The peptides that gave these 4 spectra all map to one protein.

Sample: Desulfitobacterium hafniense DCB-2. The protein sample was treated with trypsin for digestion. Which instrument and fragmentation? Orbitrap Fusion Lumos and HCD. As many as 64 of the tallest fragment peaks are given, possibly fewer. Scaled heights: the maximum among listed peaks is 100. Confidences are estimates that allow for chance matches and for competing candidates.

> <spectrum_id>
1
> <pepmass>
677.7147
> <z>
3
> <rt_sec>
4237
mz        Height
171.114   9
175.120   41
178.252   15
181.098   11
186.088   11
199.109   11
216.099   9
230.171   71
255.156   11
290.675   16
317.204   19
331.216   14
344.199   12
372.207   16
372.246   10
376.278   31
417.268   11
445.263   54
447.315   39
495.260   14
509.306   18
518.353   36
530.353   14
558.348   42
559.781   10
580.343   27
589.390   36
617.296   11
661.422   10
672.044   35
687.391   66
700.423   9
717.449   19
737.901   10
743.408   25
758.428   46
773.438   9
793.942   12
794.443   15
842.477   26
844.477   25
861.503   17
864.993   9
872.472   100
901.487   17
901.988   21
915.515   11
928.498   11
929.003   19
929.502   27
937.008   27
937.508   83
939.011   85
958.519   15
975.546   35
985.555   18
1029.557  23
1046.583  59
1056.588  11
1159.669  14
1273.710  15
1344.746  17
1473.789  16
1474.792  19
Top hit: [+229.1629]-SQIEANIANAEK[+229.1629]ER
Conf.: high, 99%
Peak assignments: 872.472 -> b6, 230.171 -> tag ion, 687.391 -> b4, 1046.583 -> y7, 445.263 -> b2, 758.428 -> b5, 558.348 -> b3, 175.120 -> y1, 975.546 -> y6, 672.044 -> parent-17^3+, 580.343 -> y8^2+, 844.477 -> y5-17, 1029.557 -> y7-17, 317.204 -> b1, 1474.792 -> y11 iso1, 985.555 -> b7, 1344.746 -> y10, 861.503 -> y5, 1473.789 -> y11, 958.519 -> y6-17, 794.443 -> y12^2+ iso1, 1273.710 -> y9, 331.216 -> y3^2+, 530.353 -> a3, 1159.669 -> y8, 793.942 -> y12^2+, 1056.588 -> b8, 417.268 -> a2, 186.088 -> internal AN, 661.422 -> y3, 773.438 -> y4-17

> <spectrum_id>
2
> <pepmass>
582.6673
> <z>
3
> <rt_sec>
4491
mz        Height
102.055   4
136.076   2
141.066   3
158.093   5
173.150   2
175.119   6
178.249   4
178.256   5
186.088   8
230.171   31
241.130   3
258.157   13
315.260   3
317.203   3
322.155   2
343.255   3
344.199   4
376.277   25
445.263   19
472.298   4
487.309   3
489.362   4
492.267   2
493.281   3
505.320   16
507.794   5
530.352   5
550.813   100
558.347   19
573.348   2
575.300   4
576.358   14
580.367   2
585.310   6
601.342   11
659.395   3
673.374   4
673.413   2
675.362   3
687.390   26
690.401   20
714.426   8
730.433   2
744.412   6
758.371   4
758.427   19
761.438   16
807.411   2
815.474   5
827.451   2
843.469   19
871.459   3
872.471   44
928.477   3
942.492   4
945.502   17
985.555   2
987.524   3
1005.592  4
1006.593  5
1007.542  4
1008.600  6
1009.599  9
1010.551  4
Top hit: [+229.1629]-SQIEANIANAEK[+229.1629]
Conf.: high, 99%
Peak assignments: 872.471 -> b6, 230.171 -> tag ion, 687.390 -> b4, 376.277 -> y1, 690.401 -> y4, 558.347 -> b3, 758.427 -> b5, 445.263 -> b2, 505.320 -> y2, 761.438 -> y5, 576.358 -> y3, 186.088 -> internal AN, 744.412 -> y5-17, 530.352 -> a3, 158.093 -> internal AN-28, 673.374 -> y4-17, 102.055 -> immonium E, 659.395 -> a4, 317.203 -> b1, 487.309 -> y2-18, 985.555 -> b7, 730.433 -> a5

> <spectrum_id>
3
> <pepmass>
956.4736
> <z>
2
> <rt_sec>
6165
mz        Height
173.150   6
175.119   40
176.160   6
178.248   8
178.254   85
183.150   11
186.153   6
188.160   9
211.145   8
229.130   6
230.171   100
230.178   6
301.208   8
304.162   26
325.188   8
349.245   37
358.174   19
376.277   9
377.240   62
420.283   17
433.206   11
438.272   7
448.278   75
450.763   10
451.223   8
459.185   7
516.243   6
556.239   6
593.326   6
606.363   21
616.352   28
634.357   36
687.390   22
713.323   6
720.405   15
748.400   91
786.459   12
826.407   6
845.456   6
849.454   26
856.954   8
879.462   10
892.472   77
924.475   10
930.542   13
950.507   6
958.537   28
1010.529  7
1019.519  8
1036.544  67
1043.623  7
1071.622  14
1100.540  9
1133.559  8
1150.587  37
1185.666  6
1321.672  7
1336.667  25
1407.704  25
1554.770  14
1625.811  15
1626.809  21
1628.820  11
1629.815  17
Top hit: [+229.1629]-FAWNPLINM[+15.9949]M[+15.9949]EER
Conf.: high, 99%
Peak assignments: 230.171 -> tag ion, 748.400 -> b4, 448.278 -> b2, 377.240 -> b1, 175.119 -> y1, 349.245 -> a1, 634.357 -> b3, 616.352 -> b3-18, 958.537 -> b6, 304.162 -> y2, 606.363 -> a3, 420.283 -> a2, 720.405 -> a4, 1071.622 -> b7, 930.542 -> a6, 433.206 -> y3, 924.475 -> parent-64^2+, 1100.540 -> y9-64, 325.188 -> internal NPL, 1043.623 -> a7, 438.272 -> internal NPLI, 845.456 -> b5, 516.243 -> y4-64, 1185.666 -> b8

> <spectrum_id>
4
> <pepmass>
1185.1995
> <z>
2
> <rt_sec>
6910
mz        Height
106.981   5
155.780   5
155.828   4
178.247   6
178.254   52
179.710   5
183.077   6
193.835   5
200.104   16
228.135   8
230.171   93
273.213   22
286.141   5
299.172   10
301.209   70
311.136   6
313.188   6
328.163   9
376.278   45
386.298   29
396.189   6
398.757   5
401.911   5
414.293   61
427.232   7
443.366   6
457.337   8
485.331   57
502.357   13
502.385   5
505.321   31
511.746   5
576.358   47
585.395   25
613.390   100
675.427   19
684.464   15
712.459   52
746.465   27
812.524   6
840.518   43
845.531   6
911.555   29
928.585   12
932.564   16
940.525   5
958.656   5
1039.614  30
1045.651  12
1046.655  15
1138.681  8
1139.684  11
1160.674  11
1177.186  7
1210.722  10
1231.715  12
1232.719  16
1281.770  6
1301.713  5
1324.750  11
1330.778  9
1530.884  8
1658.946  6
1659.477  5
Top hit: [+229.1629]-AIAQVQAQVADLSVAVAEK[+229.1629]
Conf.: high, 99%
Peak assignments: 613.390 -> b4, 230.171 -> tag ion, 301.209 -> b1, 414.293 -> b2, 485.331 -> b3, 712.459 -> b5, 576.358 -> y3, 376.278 -> y1, 840.518 -> b6, 505.321 -> y2, 1039.614 -> b8, 386.298 -> a2, 911.555 -> b7, 746.465 -> y5, 585.395 -> a4, 273.213 -> a1, 675.427 -> y4, 200.104 -> internal AQ, 932.564 -> y7, 1232.719 -> y10 iso1, 684.464 -> a5, 1046.655 -> y8 iso1, 1045.651 -> y8, 1231.715 -> y10, 1139.684 -> b9 iso1, 1160.674 -> y9, 1324.750 -> b11, 299.172 -> internal AQV, 1330.778 -> y11, 328.163 -> internal QAQ, 457.337 -> a3, 1138.681 -> b9, 228.135 -> internal QV, 427.232 -> internal AQVQ, 812.524 -> a6, 845.531 -> y6, 313.188 -> internal IAQ, 286.141 -> internal VAD

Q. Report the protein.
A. ATP synthase subunit b (atpF, Q24MN7).

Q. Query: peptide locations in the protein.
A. FAWNPLINMMEER (27-39), SQIEANIANAEK (41-52), SQIEANIANAEKER (41-54), AIAQVQAQVADLSVAVAEK (119-137).

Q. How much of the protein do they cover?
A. That is 46 of 164 residues, so 28%.